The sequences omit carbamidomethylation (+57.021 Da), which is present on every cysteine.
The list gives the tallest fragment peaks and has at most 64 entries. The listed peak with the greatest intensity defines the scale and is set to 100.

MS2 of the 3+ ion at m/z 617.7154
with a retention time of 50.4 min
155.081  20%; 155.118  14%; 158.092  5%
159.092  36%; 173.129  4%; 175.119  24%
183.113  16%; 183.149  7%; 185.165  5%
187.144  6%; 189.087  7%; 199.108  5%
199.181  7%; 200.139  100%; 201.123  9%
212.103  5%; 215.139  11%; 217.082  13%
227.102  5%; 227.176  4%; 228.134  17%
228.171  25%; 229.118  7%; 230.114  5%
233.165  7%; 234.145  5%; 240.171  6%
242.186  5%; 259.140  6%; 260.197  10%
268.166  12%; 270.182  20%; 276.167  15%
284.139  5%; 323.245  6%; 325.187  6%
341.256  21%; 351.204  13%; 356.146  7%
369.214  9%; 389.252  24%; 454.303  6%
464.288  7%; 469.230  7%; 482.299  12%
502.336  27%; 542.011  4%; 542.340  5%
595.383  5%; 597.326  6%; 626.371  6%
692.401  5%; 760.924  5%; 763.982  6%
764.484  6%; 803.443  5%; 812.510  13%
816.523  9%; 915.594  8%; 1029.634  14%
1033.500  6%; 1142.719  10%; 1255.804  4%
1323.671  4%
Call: NIPGITLLNVSKLN(deam)ILK
Chance of being right: 0.90
Close rivals: nothing close
Mods: deamidation on N14 | Chemical formula: C85H151N21O24 | Calculated monoisotopic mass: 1850.1241 Da | Precursor mass error: +0.2 ppm | Intensity explained: 36% | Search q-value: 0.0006 | Source protein: Large ribosomal subunit protein uL4 (RPL4, P36578) | Protein positions: 223-239 | Organism: Homo sapiens | Measured neutral mass: 1850.124 Da | Residues whose order the peaks leave open: N1-I2, G4-T6, S11-N14, L16-K17
Interpreted peaks:
155.081  20% unassigned; 155.118  14% unassigned; 158.092  5% unassigned
159.092  36% unassigned; 173.129  4% unassigned; 175.119  24% unassigned
183.113  16% unassigned; 183.149  7% unassigned; 185.165  5% unassigned
187.144  6% y3++; 189.087  7% unassigned; 199.108  5% unassigned
199.181  7% unassigned; 200.139  100% a2; 201.123  9% unassigned
212.103  5% unassigned; 215.139  11% unassigned; 217.082  13% unassigned
227.102  5% unassigned; 227.176  4% unassigned; 228.134  17% b2
228.171  25% unassigned; 229.118  7% unassigned; 230.114  5% unassigned
233.165  7% unassigned; 234.145  5% unassigned; 240.171  6% unassigned
242.186  5% y2-H2O; 259.140  6% unassigned; 260.197  10% y2
268.166  12% int(IPG); 270.182  20% unassigned; 276.167  15% unassigned
284.139  5% unassigned; 323.245  6% unassigned; 325.187  6% b3
341.256  21% unassigned; 351.204  13% unassigned; 356.146  7% unassigned
369.214  9% int(PGIT); 389.252  24% unassigned; 454.303  6% unassigned
464.288  7% unassigned; 469.230  7% unassigned; 482.299  12% int(PGITL)
502.336  27% unassigned; 542.011  4% y15+++; 542.340  5% unassigned
595.383  5% int(PGITLL); 597.326  6% unassigned; 626.371  6% unassigned
692.401  5% b7-NH3; 760.924  5% unassigned; 763.982  6% y14++
764.484  6% y14++ 13C; 803.443  5% unassigned; 812.510  13% y15++
816.523  9% y7; 915.594  8% y8; 1029.634  14% y9
1033.500  6% unassigned; 1142.719  10% y10; 1255.804  4% y11
1323.671  4% unassigned

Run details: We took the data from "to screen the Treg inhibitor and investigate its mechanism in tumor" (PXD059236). Source organism: Homo sapiens. Experimental condition: strain: HEK293T expressing RUNX1-Clu-Myc; genotype: overexpression of RUNX1-Clu-Myc; treatment: MG132 then Lanatoside C; dose: MG132 5 µM; time: MG132 1 h, then Lanatoside C 6 h. Proteolysis: trypsin. Setup: Orbitrap Fusion Lumos, HCD.